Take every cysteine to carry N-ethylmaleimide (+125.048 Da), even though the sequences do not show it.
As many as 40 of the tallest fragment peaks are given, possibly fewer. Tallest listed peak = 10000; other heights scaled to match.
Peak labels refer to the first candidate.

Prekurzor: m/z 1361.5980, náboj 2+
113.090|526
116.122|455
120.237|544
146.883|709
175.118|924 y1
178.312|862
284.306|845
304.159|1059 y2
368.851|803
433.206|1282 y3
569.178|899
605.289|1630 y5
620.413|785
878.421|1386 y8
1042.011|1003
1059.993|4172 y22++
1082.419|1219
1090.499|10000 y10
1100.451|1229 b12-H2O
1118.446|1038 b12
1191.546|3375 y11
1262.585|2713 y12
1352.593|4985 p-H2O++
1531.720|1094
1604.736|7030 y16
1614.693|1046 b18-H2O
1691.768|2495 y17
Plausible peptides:
#1 QDGDSTPASTASPSSAATPDSSVTAEER | 0.90
Modified residues: none | Monoisotopic mass: 2721.1849 Da | Precursor neutral mass: 2721.181 Da

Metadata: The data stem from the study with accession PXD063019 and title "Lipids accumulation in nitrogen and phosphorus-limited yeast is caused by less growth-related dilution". The study's record names Yarrowia lipolytica and Rhodotorula toruloides. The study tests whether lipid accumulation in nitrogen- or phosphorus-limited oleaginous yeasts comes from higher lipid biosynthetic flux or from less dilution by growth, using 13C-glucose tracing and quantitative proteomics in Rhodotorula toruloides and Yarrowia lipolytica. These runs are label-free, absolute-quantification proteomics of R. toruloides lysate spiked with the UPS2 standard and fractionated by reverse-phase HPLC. Sample conditions: strain: IFO0880; material: cells; method: label-free data-dependent acquisition, Orbitrap Fusion Lumos. Enzymatic digestion was performed using trypsin. Fragmentation: HCD.